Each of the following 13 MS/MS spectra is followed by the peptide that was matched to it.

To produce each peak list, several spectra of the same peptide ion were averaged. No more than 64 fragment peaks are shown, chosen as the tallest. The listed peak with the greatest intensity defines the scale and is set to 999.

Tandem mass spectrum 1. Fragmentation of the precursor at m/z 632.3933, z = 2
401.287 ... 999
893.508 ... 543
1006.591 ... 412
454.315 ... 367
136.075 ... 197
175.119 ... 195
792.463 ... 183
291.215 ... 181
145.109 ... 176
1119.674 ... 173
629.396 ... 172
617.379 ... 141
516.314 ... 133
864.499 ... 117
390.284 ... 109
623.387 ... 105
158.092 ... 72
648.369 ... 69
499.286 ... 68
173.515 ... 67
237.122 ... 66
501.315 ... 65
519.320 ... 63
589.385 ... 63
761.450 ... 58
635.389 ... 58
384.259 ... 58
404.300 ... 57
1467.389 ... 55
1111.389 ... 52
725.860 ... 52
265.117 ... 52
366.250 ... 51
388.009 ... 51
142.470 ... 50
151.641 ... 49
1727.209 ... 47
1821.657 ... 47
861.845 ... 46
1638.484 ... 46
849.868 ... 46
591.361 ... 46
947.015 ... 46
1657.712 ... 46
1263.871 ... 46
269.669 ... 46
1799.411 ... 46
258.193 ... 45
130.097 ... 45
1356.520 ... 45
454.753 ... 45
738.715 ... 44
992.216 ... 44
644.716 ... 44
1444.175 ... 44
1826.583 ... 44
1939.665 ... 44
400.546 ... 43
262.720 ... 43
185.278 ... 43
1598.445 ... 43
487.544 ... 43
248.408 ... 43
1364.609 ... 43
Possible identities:
1. (itraq4)-LLTYLDLLR	99%
Share of listed intensity explained: 61%
Matched peaks: y1 (175.119) | y3 (401.287) | y4 (516.314) | y5 (629.396) | y6 (792.463) | y7 (893.508) | y8 (1006.591) | b1 (258.193) | b4 (635.389) | y1-17 (158.092) | y3-17 (384.259) | y4-17 (499.286) | b3-18 (454.315) | b4-18 (617.379) | parent-18(2+) (623.387) | internal-TY-28 (237.122) | internal-TY (265.117) | immonium Y (136.075) | intact tag (145.109)

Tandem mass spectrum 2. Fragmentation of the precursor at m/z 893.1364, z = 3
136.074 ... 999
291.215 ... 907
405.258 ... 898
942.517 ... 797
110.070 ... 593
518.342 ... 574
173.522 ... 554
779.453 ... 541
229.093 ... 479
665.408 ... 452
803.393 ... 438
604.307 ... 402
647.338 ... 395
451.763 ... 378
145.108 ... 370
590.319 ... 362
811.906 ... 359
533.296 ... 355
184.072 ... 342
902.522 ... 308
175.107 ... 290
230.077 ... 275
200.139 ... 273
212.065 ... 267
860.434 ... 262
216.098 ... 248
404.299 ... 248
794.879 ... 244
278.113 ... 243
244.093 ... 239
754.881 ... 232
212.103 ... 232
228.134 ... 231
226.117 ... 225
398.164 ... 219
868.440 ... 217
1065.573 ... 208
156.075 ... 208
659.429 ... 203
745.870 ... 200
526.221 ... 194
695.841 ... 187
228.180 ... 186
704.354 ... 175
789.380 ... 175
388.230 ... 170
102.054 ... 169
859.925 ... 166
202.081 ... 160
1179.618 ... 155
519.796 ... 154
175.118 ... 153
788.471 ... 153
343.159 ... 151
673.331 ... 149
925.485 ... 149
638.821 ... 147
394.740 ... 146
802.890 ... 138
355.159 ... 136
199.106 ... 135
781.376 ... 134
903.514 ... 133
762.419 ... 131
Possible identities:
1. (itraq4)-K(itraq4)LEENYNNNTNIYNFINK(itraq4)	99%
Share of listed intensity explained: 70%
Protein's organism: Plasmodium falciparum
Matched peaks: y1 (291.215) | y2 (405.258) | y3 (518.342) | y4 (665.408) | y5 (779.453) | y6 (942.517) | b3 (659.429) | b4 (788.471) | b4(2+) (394.740) | b5 (902.522) | b5(2+) (451.763) | b6 (1065.573) | b6(2+) (533.296) | b7 (1179.618) | b7(2+) (590.319) | b8(2+) (647.338) | b9(2+) (704.354) | b10(2+) (754.881) | b11(2+) (811.906) | b12(2+) (868.440) | y2-17 (388.230) | y5-17 (762.419) | y6-17 (925.485) | y7-17(2+) (519.796) | b8-17(2+) (638.821) | b9-17(2+) (695.841) | b10-18(2+) (745.870) | b11-18(2+) (802.890) | b11-17(2+) (803.393) | b12-17(2+) (859.925) | internal-NI-28 (200.139) | internal-NT (216.098) | internal-NI (228.134) | internal-NN (229.093) | internal-EN (244.093) | internal-NY (278.113) | immonium E (102.054) | immonium Y (136.074) | intact tag (145.108) | b12-17(2+) M+1 (860.434) | b5 M+1 (903.514)

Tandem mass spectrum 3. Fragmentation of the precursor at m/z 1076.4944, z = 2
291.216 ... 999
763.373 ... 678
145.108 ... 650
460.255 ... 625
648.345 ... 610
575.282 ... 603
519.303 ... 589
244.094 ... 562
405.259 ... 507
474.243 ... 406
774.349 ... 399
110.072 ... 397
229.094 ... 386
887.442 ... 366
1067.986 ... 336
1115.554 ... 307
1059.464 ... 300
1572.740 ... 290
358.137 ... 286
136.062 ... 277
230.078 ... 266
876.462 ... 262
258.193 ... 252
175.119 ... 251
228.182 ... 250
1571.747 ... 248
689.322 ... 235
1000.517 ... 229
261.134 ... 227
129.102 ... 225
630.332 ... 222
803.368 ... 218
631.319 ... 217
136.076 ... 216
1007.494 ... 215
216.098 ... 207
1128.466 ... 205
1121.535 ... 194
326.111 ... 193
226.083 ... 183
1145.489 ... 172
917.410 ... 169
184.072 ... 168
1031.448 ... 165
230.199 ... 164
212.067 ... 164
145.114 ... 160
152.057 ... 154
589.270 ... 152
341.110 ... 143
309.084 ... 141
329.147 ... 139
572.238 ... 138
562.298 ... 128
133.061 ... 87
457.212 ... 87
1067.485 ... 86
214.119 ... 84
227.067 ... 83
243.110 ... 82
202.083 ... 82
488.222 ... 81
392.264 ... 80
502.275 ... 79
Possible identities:
1. (itraq4)-LSDDNNNNNMIDENNK(itraq4)	99%
Share of listed intensity explained: 61%
Matched peaks: y1 (291.216) | y2 (405.259) | y3 (519.303) | y4 (648.345) | y5 (763.373) | y6 (876.462) | y7 (1007.494) | y8 (1121.535) | b1 (258.193) | b3 (460.255) | b4 (575.282) | b5 (689.322) | b6 (803.368) | b7 (917.410) | b8 (1031.448) | b9 (1145.489) | y3-17 (502.275) | y4-18 (630.332) | y4-17 (631.319) | b9-17 (1128.466) | a1 (230.199) | parent-18(2+) (1067.485) | parent-17(2+) (1067.986) | internal-DN-28 (202.083) | internal-EN-28 (216.098) | internal-EN-18 (226.083) | internal-NN (229.094) | internal-DN (230.078) | internal-EN (244.094) | internal-ENN (358.137) | intact tag (145.108)

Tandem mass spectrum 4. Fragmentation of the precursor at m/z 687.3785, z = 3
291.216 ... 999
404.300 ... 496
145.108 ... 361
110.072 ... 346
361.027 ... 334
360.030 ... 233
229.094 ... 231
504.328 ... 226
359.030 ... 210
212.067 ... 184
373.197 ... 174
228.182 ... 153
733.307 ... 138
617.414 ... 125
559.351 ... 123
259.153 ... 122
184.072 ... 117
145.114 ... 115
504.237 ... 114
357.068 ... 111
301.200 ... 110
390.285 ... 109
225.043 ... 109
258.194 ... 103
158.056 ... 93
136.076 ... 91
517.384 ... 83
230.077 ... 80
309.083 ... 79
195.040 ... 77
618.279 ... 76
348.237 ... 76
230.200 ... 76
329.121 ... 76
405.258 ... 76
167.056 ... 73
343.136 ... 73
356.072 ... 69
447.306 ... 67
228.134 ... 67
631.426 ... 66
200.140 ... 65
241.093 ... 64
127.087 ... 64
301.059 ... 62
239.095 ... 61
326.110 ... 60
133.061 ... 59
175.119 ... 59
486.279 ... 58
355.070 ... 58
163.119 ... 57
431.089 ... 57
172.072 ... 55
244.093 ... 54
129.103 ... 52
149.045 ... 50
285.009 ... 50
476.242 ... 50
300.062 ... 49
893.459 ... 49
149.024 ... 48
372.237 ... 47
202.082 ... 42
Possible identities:
1. (itraq4)-LNNNNNDNNK(itraq4)INVK(itraq4)	99%
Share of listed intensity explained: 30%
Matched peaks: y1 (291.216) | y2 (390.285) | y3 (504.328) | y4 (617.414) | y7(2+) (559.351) | b1 (258.194) | b2 (372.237) | b3 (486.279) | y13-17(2+) (893.459) | a1 (230.200) | internal-NNN (343.136) | intact tag (145.108)

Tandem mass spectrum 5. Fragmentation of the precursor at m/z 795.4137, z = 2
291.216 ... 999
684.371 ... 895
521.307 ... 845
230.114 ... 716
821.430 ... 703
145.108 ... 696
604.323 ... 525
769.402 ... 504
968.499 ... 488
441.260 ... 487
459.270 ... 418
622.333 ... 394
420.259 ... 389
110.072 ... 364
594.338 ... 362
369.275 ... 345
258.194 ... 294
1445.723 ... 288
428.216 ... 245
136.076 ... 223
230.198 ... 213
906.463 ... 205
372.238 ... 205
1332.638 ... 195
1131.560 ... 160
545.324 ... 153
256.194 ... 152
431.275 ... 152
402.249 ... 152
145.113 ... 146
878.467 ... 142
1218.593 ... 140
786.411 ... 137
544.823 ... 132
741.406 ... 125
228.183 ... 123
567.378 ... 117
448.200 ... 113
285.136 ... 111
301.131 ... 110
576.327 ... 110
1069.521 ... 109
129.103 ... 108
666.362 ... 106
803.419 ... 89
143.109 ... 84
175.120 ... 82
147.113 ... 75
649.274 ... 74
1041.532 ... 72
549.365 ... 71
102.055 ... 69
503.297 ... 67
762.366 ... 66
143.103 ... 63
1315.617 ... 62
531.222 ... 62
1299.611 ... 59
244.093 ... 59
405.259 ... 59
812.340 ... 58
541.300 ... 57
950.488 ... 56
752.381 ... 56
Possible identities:
1. (itraq4)-INSYFHYTEK(itraq4)	99%
Share of listed intensity explained: 77%
Matched peaks: y1 (291.216) | y2 (420.259) | y3 (521.307) | y4 (684.371) | y5 (821.430) | y6 (968.499) | y7 (1131.560) | y8 (1218.593) | y9 (1332.638) | b1 (258.194) | b2 (372.238) | b3 (459.270) | b4 (622.333) | b5 (769.402) | b6 (906.463) | b7 (1069.521) | b9 (1299.611) | y2-18 (402.249) | y3-18 (503.297) | y4-18 (666.362) | y5-18 (803.419) | y6-18 (950.488) | y9-17 (1315.617) | b3-18 (441.260) | b4-18 (604.323) | b5-17 (752.381) | a1 (230.198) | a3 (431.275) | a4 (594.338) | a5 (741.406) | a6 (878.467) | a7 (1041.532) | parent-18(2+) (786.411) | internal-FH (285.136) | internal-HY (301.131) | internal-YFH (448.200) | internal-HYTE (531.222) | immonium E (102.055) | immonium H (110.072) | immonium Y (136.076) | intact tag (145.108)

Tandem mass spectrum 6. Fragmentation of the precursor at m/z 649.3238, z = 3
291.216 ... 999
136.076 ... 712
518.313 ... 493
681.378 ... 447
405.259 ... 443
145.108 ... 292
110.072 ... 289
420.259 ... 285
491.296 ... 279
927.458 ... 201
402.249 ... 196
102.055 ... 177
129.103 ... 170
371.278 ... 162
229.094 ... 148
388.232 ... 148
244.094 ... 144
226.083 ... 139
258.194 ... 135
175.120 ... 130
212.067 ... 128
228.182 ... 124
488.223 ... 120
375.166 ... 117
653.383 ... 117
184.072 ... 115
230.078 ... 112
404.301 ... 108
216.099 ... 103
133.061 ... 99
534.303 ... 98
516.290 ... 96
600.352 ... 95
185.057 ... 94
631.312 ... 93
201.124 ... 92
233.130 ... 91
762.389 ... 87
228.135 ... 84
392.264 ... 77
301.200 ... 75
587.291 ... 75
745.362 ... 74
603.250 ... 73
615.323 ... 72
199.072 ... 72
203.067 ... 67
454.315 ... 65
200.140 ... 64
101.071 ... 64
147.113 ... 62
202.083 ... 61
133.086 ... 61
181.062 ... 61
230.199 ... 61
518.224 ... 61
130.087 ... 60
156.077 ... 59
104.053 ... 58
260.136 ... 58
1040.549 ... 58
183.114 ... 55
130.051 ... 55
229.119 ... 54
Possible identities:
1. (itraq4)-LIM(ox)YPYNENNENK(itraq4)	99%
Share of listed intensity explained: 56%
Matched peaks: y1 (291.216) | y2 (405.259) | y3 (534.303) | y5 (762.389) | b1 (258.194) | b2 (371.278) | b3 (518.313) | b4 (681.378) | y2-17 (388.232) | y3-18 (516.290) | y5-17 (745.362) | b3-64 (454.315) | a1 (230.199) | a4 (653.383) | internal-NE-28 (216.099) | internal-NE-18 (226.083) | internal-NN (229.094) | internal-NE (244.094) | internal-PYN (375.166) | immonium E (102.055) | immonium M (104.053) | immonium Y (136.076) | intact tag (145.108)

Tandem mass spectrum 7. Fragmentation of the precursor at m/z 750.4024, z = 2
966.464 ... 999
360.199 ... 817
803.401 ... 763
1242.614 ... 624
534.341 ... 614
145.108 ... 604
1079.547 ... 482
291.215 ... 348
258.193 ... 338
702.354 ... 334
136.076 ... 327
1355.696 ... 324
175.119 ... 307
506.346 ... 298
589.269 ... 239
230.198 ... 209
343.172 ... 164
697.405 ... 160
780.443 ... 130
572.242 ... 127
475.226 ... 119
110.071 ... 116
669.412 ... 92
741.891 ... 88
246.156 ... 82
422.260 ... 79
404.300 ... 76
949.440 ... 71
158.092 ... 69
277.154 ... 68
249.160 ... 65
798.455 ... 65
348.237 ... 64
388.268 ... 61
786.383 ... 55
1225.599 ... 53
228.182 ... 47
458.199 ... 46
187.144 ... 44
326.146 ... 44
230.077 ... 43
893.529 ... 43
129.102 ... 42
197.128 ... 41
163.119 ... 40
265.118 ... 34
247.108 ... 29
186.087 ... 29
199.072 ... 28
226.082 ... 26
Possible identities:
1. (itraq4)-IYLYTLNDNAR	99%
Share of listed intensity explained: 85%
Matched peaks: y1 (175.119) | y2 (246.156) | y3 (360.199) | y4 (475.226) | y5 (589.269) | y6 (702.354) | y7 (803.401) | y8 (966.464) | y9 (1079.547) | y10 (1242.614) | b1 (258.193) | b3 (534.341) | b4 (697.405) | b5 (798.455) | y1-17 (158.092) | y3-17 (343.172) | y4-17 (458.199) | y5-17 (572.242) | y8-17 (949.440) | b5-18 (780.443) | b6-18 (893.529) | a1 (230.198) | a3 (506.346) | a4 (669.412) | parent-17(2+) (741.891) | internal-NA (186.087) | internal-ND (230.077) | internal-YT-18 (247.108) | internal-YL-28 (249.160) | internal-YT (265.118) | internal-YL (277.154) | immonium Y (136.076) | intact tag (145.108)

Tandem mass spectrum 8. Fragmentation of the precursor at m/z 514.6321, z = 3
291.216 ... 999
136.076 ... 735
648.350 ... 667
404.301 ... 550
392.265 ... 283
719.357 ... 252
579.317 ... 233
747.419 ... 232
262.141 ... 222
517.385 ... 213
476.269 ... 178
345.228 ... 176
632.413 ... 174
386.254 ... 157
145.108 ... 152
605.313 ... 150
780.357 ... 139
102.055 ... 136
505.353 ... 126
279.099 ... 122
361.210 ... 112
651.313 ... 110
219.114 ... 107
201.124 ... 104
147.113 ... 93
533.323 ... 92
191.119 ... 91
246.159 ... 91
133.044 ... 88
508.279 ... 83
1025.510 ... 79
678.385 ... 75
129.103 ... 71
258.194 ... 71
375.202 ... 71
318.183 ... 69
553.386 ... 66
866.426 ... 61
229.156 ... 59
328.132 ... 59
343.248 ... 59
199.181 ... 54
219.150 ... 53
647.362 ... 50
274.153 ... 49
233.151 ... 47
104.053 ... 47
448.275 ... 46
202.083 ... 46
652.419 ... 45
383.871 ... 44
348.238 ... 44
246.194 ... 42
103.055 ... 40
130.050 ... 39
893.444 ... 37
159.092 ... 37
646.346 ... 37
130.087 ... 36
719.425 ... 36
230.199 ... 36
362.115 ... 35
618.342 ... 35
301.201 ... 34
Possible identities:
1. (itraq4)-IQFDVYDLIK(itraq4)	99%
Share of listed intensity explained: 50%
Matched peaks: y1 (291.216) | y2 (404.301) | y3 (517.385) | y4 (632.413) | b1 (258.194) | b2 (386.254) | b3 (533.323) | b4 (648.350) | b5 (747.419) | b7 (1025.510) | a1 (230.199) | a5 (719.425) | internal-YD (279.099) | immonium Y (136.076) | intact tag (145.108)

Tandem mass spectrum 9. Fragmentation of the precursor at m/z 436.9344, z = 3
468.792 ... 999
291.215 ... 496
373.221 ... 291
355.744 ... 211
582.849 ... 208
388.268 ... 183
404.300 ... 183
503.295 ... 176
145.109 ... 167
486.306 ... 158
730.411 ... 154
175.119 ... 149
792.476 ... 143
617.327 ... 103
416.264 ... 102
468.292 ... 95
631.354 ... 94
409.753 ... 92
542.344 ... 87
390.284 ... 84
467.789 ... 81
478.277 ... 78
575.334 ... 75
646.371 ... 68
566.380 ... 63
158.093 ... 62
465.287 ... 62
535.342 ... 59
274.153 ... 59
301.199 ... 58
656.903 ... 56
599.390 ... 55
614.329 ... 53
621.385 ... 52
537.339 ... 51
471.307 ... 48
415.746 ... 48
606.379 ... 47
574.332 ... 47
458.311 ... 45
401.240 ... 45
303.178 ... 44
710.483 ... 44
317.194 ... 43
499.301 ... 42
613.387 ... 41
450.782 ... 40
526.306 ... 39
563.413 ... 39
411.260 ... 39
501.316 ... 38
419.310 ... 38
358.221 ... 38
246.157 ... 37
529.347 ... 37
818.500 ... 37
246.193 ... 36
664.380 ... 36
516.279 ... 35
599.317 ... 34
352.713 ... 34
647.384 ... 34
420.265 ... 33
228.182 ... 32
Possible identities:
1. (itraq4)-IDPEFK(itraq4)K(itraq4)	99%
Share of listed intensity explained: 40%
Matched peaks: y1 (291.215) | y2 (563.413) | y3 (710.483) | y3(2+) (355.744) | y4(2+) (420.265) | y5(2+) (468.792) | y6(2+) (526.306) | b2 (373.221) | b4 (599.317) | y4-18(2+) (411.260) | internal-PEFK(itraq4) (646.371) | intact tag (145.109) | internal-PEFK(itraq4) M+1 (647.384)

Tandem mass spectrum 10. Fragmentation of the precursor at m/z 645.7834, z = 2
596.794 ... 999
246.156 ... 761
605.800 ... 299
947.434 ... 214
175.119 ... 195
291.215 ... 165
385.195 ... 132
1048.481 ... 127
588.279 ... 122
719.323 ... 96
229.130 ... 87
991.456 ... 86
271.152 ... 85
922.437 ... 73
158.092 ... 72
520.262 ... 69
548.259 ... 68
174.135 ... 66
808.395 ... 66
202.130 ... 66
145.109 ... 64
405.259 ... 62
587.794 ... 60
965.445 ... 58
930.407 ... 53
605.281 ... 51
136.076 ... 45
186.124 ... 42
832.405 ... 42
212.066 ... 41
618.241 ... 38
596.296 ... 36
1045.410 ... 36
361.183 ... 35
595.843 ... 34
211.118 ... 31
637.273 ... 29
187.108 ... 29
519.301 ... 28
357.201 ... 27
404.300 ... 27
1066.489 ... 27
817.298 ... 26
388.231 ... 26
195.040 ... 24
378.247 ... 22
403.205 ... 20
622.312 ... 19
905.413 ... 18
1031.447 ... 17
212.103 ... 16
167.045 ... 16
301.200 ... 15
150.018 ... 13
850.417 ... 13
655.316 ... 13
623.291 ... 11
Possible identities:
1. (itraq4)-GS(ph)NYGNIDAR	99%
Share of listed intensity explained: 68%
Matched peaks: y1 (175.119) | y2 (246.156) | y3 (361.183) | y7 (808.395) | y8 (922.437) | b1 (202.130) | b6 (817.298) | b8 (1045.410) | y1-17 (158.092) | y2-17 (229.130) | y8-17 (905.413) | y9-98 (991.456) | b2-98 (271.152) | b3-98 (385.195) | b4-98 (548.259) | b5-98 (605.281) | b6-98 (719.323) | b7-98 (832.405) | b8-98 (947.434) | a1 (174.135) | parent-98(2+) (596.794) | parent-17(2+) (637.273) | immonium Y (136.076) | intact tag (145.109)

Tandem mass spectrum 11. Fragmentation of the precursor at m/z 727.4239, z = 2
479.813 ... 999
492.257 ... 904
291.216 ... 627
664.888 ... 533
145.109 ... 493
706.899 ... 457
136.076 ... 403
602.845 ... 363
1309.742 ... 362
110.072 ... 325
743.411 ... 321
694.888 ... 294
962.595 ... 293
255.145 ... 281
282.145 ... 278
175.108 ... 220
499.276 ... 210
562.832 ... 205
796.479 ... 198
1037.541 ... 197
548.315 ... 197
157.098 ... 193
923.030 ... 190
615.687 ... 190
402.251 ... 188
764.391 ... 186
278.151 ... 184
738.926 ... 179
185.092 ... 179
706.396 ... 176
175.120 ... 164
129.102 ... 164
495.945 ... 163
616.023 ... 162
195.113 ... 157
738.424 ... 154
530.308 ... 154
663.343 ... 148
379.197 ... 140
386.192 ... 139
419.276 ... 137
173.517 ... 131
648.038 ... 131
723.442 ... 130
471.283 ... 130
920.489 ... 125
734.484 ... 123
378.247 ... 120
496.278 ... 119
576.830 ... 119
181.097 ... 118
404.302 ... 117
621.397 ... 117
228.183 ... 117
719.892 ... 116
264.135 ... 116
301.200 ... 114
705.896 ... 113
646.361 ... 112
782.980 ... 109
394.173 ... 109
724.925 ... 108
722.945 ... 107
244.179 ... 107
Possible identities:
1. (itraq4)-K(itraq4)GFILDGYPR	99%
Share of listed intensity explained: 21%
Protein's organism: Plasmodium falciparum
Matched peaks: y1 (175.120) | y4 (492.257) | y9 (1037.541) | b3 (621.397) | b4 (734.484) | b6 (962.595) | y2-17 (255.145) | immonium Y (136.076) | intact tag (145.109)

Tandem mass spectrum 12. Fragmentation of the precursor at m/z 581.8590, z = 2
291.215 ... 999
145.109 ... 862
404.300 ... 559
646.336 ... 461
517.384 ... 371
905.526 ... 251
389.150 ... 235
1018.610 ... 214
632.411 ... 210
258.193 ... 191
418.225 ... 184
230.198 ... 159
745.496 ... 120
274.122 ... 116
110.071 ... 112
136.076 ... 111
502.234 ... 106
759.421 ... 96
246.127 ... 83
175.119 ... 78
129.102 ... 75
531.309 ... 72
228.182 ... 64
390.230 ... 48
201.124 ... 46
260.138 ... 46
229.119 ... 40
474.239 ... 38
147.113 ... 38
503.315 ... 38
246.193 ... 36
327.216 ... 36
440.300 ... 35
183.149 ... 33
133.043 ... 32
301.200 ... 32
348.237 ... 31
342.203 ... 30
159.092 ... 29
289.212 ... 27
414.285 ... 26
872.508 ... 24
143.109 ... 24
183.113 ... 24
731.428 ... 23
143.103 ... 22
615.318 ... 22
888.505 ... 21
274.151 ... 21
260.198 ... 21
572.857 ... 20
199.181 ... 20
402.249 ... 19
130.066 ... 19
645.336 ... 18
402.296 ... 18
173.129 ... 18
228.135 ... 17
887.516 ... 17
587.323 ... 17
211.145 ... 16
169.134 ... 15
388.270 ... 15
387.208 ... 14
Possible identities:
1. (itraq4)-IC(cam)LDILK(itraq4)	99%
Share of listed intensity explained: 79%
Matched peaks: y1 (291.215) | y2 (404.300) | y3 (517.384) | y4 (632.411) | y5 (745.496) | y6 (905.526) | b1 (258.193) | b2 (418.225) | b3 (531.309) | b4 (646.336) | b5 (759.421) | b6 (872.508) | y6-18 (887.516) | y6-17 (888.505) | a1 (230.198) | a2 (390.230) | a3 (503.315) | a5 (731.428) | parent-18(2+) (572.857) | internal-LD-28 (201.124) | internal-LD (229.119) | internal-C(cam)L-28 (246.127) | internal-C(cam)L (274.122) | internal-LDI (342.203) | internal-C(cam)LD (389.150) | internal-C(cam)LDI (502.234) | immonium C(cam) (133.043) | intact tag (145.109)

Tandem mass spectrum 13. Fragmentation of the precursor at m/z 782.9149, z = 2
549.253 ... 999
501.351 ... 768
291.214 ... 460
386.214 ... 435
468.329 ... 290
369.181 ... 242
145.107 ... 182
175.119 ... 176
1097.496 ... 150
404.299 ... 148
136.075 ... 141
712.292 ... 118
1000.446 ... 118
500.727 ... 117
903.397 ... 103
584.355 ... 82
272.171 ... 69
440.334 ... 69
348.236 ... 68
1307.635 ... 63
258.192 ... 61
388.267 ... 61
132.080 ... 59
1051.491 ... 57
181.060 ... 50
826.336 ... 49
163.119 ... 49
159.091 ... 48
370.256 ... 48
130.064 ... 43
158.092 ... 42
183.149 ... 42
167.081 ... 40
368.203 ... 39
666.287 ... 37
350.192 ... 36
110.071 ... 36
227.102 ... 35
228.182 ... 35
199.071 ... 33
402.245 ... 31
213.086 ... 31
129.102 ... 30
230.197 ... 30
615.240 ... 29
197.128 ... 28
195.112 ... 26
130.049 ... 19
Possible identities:
1. (itraq4)-LPLPS(ph)ENGEIK(itraq4)	99%
Share of listed intensity explained: 45%
Matched peaks: y1 (291.214) | y2 (404.299) | y7 (1000.446) | y7(2+) (500.727) | y8 (1097.496) | y8(2+) (549.253) | y10 (1307.635) | b1 (258.192) | b3 (468.329) | a1 (230.197) | a3 (440.334) | intact tag (145.107)

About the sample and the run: The specimen is from Plasmodium falciparum. The technique used to fragment the peptides was HCD.